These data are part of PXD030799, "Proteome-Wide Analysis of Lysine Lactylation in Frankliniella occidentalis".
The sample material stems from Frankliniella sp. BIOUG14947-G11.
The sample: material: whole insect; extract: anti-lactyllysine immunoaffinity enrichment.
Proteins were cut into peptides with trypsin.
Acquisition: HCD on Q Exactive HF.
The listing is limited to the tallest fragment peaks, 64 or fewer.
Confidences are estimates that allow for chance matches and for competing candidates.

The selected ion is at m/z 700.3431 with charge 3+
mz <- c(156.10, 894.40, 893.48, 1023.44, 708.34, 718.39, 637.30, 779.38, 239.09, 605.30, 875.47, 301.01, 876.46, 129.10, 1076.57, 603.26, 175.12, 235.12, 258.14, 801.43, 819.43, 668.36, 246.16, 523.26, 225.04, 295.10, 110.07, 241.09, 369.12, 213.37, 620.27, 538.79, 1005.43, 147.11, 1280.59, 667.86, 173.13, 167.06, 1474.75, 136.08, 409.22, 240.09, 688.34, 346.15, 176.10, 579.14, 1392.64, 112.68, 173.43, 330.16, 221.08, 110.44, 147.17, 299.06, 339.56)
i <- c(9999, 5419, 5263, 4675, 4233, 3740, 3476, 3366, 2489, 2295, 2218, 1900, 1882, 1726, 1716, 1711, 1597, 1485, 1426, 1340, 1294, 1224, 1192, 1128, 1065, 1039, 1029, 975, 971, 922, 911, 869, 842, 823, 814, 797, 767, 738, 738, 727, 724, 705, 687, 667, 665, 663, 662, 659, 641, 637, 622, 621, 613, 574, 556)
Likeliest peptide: HPEQLITGK[Lactyl]EDAANNYAR (0.90)
Modified residues: lactylation on K9
Elemental formula: C89H139N27O32
Mass error: -0.2 ppm
Matched intensity: 52%
Cleavages seen: 14 of 17
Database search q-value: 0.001
Precursor neutral mass: 2098.007 Da
Termini: one end was not made by the enzyme
Fragment assignments: 894.40 is y8, 1023.44 is y9, 708.34 is y6, 718.39 is b6, 637.30 is y5, 779.38 is y7, 605.30 is b5, 876.46 is b8, 1076.57 is b9, 175.12 is y1, 235.12 is b2, 258.14 is int GK[Lactyl], 801.43 is b7-H2O, 819.43 is b7, 246.16 is y2, 523.26 is y4, 110.07 is imm(H), 620.27 is y5-NH3, 538.79 is b9++, 1005.43 is y9-H2O, 1280.59 is y11, 136.08 is imm(Y), 409.22 is y3, 346.15 is b3-H2O, 330.16 is int K[Lactyl]E